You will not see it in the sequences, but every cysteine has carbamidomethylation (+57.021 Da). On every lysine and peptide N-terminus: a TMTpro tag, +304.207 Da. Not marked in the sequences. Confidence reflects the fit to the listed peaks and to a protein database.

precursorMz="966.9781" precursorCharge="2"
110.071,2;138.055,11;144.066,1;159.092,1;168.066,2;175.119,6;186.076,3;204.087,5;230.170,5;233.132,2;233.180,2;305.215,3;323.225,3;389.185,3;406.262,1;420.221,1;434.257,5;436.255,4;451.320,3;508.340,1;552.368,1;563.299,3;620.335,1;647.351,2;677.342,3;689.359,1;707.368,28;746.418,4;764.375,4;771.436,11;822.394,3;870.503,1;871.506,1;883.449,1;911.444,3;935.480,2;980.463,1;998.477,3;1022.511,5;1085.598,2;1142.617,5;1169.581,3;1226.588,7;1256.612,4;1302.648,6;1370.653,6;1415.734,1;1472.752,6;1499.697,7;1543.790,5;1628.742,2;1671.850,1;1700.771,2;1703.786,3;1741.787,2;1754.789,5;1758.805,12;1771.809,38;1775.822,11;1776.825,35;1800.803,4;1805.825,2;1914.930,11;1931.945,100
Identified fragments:
- 175.119: y1
- 420.221: y4
- 620.335: y6
- 707.368: y7
- 822.394: y8
- 935.480: y9
- 1022.511: y10
- 1169.581: y11
- 1256.612: y12
- 1370.653: y13
- 1499.697: y14
- 434.257: b1
- 563.299: b2
- 677.342: b3
- 764.375: b4
- 911.444: b5
- 998.477: b6
- 1226.588: b8
- 689.359: y7-H2O
- 980.463: b6-H2O
- 406.262: a1
- 883.449: a5
- 305.215: whole tag
First choice: EENSFSLN[+0.9840]SSISSAR
Conf.: secure, 99%
Also possible: none in contention
Chemical formula: C74[13C]7H130N20[15N]2O32
Calculated mass: 1931.9397 Da
Error: +1.0 ppm
Bonds covered: 11 of 14
Source protein: Microtubule-associated protein 2 (Map2, P15146)
Position in protein: 1566-1580
Taxon: Rattus norvegicus
Precursor neutral mass: 1931.942 Da
Residues the ladder does not order: S10-I11, S12-A14

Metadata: Organism(s): Rattus norvegicus. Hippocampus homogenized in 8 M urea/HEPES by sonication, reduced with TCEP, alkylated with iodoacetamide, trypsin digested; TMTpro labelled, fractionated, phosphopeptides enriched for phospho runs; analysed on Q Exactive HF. Recorded for this sample: material: hippocampus; time: young adult (8 weeks old at start); tmt mix: ethanol gavage and water gavage rats; fraction: 13. Digested with trypsin. MS used: Q Exactive HF.